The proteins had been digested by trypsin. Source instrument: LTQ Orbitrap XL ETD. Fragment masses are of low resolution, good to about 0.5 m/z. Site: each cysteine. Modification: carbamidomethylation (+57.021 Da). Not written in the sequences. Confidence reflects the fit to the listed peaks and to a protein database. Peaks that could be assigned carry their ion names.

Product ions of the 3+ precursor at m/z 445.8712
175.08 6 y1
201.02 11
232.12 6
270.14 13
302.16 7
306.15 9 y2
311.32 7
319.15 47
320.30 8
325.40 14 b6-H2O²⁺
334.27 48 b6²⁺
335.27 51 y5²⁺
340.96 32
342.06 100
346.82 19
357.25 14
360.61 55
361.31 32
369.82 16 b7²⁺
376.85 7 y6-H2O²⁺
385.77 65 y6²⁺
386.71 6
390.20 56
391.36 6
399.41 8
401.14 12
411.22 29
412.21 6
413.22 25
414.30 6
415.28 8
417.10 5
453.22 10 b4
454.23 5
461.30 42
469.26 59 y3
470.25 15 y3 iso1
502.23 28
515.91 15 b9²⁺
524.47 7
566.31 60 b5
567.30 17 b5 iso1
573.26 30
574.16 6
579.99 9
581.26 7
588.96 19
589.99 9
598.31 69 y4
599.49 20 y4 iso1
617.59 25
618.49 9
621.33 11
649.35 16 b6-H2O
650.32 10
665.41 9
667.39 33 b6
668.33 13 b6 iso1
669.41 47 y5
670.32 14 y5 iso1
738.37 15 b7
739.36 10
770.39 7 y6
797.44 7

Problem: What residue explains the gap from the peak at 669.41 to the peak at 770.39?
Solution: The gap equals 100.98 and corresponds to threonine (T), which has a residue mass of 101.05.

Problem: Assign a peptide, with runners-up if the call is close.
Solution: HAEDITAEYMR
Confidence: almost certain
Other contenders: none found